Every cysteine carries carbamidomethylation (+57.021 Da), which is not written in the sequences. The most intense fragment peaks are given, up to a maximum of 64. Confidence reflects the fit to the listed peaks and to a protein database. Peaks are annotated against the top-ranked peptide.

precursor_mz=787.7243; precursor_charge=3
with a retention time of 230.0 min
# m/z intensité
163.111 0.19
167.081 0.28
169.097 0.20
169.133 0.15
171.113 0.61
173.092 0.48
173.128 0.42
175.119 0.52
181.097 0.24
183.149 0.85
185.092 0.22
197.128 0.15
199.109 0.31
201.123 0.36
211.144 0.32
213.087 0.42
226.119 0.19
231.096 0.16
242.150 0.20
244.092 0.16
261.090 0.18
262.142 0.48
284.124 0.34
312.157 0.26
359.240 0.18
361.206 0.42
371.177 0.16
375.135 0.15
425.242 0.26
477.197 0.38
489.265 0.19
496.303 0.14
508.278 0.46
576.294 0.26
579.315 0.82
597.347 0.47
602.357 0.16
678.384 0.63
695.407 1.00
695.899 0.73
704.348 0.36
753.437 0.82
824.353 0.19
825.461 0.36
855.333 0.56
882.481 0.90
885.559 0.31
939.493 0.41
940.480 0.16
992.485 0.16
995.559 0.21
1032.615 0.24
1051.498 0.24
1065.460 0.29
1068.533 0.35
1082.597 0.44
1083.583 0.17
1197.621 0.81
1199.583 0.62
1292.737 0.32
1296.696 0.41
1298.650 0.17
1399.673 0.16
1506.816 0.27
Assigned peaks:
mz,ion
171.113,a2
175.119,y1
181.097,b2-H2O
199.109,b2
359.240,y3
371.177,int CPI
425.242,int PIVD
477.197,b4
496.303,y4
597.347,y5
753.437,y7
855.333,b7
882.481,y8
995.559,y9
1065.460,b9
1082.597,y10
1197.621,y11
1296.696,y12
1506.816,y14
Matches:
1. PTYDFACPIVDSIEGVTHALR (99%)
Modified residues: only the fixed ones; Formula: C105H161N27O33S; Mass error: +1.7 ppm; Matched intensity: 35%; From protein: Bifunctional glutamate/proline--tRNA ligase (EPRS1, P07814); Organism: Homo sapiens; Neutral mass: 2360.151 Da

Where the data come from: Material from Homo sapiens was analysed. Sample conditions: material: cell line; strain: OVSAHO. The peptide ions were fragmented by HCD.